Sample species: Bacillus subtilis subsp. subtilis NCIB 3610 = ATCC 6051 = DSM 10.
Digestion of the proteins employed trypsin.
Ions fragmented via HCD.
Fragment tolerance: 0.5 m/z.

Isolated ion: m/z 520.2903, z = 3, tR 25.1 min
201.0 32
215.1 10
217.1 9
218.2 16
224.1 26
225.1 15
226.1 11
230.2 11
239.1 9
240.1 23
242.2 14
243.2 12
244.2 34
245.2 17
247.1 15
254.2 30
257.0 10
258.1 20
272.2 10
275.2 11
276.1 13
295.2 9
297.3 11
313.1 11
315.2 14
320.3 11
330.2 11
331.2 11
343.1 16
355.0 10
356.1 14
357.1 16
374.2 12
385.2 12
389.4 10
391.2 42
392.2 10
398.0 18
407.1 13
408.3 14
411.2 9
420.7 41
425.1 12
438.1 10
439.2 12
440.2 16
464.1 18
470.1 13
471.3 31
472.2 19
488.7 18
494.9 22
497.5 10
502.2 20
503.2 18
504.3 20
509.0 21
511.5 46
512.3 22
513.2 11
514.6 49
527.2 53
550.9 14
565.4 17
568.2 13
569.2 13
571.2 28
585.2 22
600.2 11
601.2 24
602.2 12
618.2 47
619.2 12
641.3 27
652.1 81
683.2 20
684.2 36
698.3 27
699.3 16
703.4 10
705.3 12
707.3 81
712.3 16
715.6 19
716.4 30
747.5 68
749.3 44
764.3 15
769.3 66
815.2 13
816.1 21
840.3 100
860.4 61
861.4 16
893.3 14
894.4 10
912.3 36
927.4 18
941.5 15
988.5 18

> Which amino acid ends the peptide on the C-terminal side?
That is arginine (R).

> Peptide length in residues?
14 residues.

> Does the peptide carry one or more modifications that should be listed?
Negative.

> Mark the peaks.
257.0 (b2); 391.2 (y3); 392.2 (y3 iso1); 471.3 (b9(2+)); 494.9 (y8(2+)); 504.3 (y4); 514.6 (parent-H2O(3+)); 571.2 (b6); 601.2 (y5-NH3); 602.2 (y5-NH3 iso1); 618.2 (y5); 619.2 (y5 iso1); 652.1 (y12(2+)); 716.4 (y13(2+)); 860.4 (y7); 861.4 (y7 iso1); 941.5 (b9); 988.5 (y8)

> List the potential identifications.
  KQGGSLKLENLSER (0.99)

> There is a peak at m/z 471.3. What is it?
Identity of m/z 471.3: b9(2+) - the first 9 residues (KQGGSLKLE), charge 2+.

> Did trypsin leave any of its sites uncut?
It contains 2, located after K1 and K7.